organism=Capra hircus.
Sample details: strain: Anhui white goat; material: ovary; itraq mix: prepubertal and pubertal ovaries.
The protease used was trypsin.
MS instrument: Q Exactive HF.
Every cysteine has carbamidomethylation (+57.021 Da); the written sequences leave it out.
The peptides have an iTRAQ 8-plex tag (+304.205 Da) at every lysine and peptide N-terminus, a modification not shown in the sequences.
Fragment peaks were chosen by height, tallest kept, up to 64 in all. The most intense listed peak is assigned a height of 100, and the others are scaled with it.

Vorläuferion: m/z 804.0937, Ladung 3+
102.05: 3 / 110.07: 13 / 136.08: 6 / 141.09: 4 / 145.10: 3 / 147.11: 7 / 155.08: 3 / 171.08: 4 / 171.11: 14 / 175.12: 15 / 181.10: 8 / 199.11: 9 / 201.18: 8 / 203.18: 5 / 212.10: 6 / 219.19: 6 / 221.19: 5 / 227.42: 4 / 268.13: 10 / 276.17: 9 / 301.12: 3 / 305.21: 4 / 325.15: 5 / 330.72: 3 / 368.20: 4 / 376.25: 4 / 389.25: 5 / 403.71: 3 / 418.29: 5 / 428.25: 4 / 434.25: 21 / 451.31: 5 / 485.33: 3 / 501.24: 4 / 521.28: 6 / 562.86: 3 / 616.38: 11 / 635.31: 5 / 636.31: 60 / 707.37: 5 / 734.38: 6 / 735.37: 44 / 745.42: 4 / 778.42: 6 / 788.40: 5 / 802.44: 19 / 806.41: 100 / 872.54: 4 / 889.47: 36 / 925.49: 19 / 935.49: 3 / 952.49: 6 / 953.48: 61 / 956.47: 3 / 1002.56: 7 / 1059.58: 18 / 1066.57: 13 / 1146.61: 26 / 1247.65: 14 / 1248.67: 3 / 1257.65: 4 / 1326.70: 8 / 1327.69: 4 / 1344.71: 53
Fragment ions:
y(1) +R	175.12
y(2) +T	276.17
y(3) +I	389.25
y(5) +NL	616.38
y(6) +E	745.42
y(7) +G	802.44
y(8) +S	889.47
y(9) +L	1002.56
y(10) +G	1059.58
y(11) +S	1146.61
y(12) +T	1247.65
y(13) +P	1344.71
b(1) +E	434.25
b(2) +S	521.28
b(3) +D	636.31
b(4) +V	735.37
b(5) +A	806.41
b(6) +F	953.48
b(7) +I	1066.57
y(13)-H2O	1326.70
y(13)-NH3	1327.69
b(5)-H2O	788.40
b(6)-H2O	935.49
a(5)	778.42
a(6)	925.49
int VA	171.11
int PT-H2O	181.10
int PT	199.11
int GEN	301.12
Imm-E	102.05
cleaved tag	305.21
Call: ESDVAFIPTSGLSGENLITR (99%)
Modifications: only the fixed ones | Molecular formula: C98[13C]7H172N27[15N]O36 | Monoisotopic mass: 2409.2694 Da | Precursor error: -4.2 ppm | Bond coverage: 18 of 19 | Protein: HBS1-like protein (HBS1L, A0A452E3M4) | Location: 438-457 | Taxon: Capra hircus | Precursor neutral mass: 2409.259 Da